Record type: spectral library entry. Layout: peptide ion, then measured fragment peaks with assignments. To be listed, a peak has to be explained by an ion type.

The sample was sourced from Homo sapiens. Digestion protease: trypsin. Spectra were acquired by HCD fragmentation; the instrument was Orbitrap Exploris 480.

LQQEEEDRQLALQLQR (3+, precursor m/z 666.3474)
[112.086,6] [Imm-R-NH3]
[175.118,38] [y1]
[225.122,17] [b2-NH3]
[242.149,37] [b2]
[416.260,10] [y3]
[544.319,14] [y4]
[563.343,28] [y9^2]
[620.862,12] [y10^2]
[657.411,16] [y5]
[685.378,13] [y11^2]
[728.435,10] [y6]
[740.889,5] [y12-H2O^2]
[749.901,28] [y12^2]
[805.411,9] [y13-H2O^2]
[805.911,10] [y13-NH3^2]
[814.423,32] [y13^2]
[869.438,31] [y14-H2O^2]
[869.940,72] [y14-NH3^2]
[878.449,100] [y14^2]
[933.964,39] [y15-NH3^2]
[942.471,12] [y15^2]
[969.573,5] [y8]
Match confidence: 0.99

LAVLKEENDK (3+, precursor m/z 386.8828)
[129.102,100] [y1-H2O]
[130.086,18] [y1-NH3]
[147.112,31] [y1]
[157.133,53] [a2]
[185.130,25] [b2]
[262.139,10] [y2]
[376.181,12] [y3]
[381.685,29] [y6^2]
[438.226,36] [y7^2]
[487.759,10] [y8^2]
[505.226,15] [y4]
[523.277,22] [y9^2]
[616.257,18] [y5-H2O]
[634.266,64] [y5]
[762.361,61] [y6]
[875.444,43] [y7]
Match confidence: 0.99

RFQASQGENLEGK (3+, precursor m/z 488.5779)
[120.080,65] [Imm-F]
[129.102,100] [y1-H2O]
[130.086,34] [y1-NH3]
[141.066,14] [int AS-H2O]
[147.112,55] [y1]
[159.076,25] [int AS]
[186.123,12] [y2-H2O]
[187.071,15] [int GE]
[204.134,71] [y2]
[216.620,27] [b3^2]
[286.650,14] [b5-H2O^2]
[287.148,13] [b2-NH3]
[301.114,16] [int GEN]
[304.176,31] [b2]
[315.166,28] [y3-H2O]
[333.176,29] [y3]
[432.234,71] [b3]
[446.263,13] [y4]
[475.278,63] [a4]
[503.271,77] [b4]
[560.305,31] [y5]
[572.292,47] [b5-H2O]
[590.304,39] [b5]
[689.346,12] [y6]
[690.362,14] [a6]
[718.362,13] [b6]
[746.368,67] [y7]
[775.390,14] [b7]
[857.399,22] [y8-NH3]
Match confidence: 0.99

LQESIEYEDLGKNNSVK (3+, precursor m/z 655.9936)
[129.101,100] [y1-H2O]
[130.085,41] [y1-NH3]
[136.075,55] [Imm-Y]
[147.112,71] [y1]
[173.127,54] [int SI-CO]
[199.070,17] [int ES-H2O]
[201.122,33] [int SI]
[215.137,21] [int IE-CO]
[217.080,25] [int ES]
[225.122,50] [b2-NH3]
[242.148,94] [b2]
[243.134,18] [int IE]
[246.181,14] [y2]
[258.108,21] [int QE]
[265.117,19] [int EY-CO]
[293.110,18] [int EY]
[312.153,34] [int ESI-H2O]
[330.164,25] [int ESI]
[371.192,14] [b3]
[408.140,15] [int YED]
[414.209,12] [int GKNN]
[430.252,14] [y8^2]
[441.193,27] [b4-NH3]
[543.289,17] [y5-H2O]
[561.298,26] [y5]
[633.814,37] [y11^2]
[689.343,22] [y12-H2O^2]
[689.832,20] [y12-NH3^2]
[698.337,52] [y12^2]
[729.384,13] [y7-NH3]
[746.411,77] [y7]
[754.877,23] [y13^2]
[798.396,29] [y14^2]
[859.499,41] [y8]
[862.918,25] [y15^2]
[918.426,20] [y16-NH3^2]
[957.505,14] [y9-NH3]
[974.519,54] [y9]
[1085.553,15] [y10-H2O]
[1103.565,51] [y10]
[1266.617,50] [y11]
[1395.660,32] [y12]
Match confidence: 0.99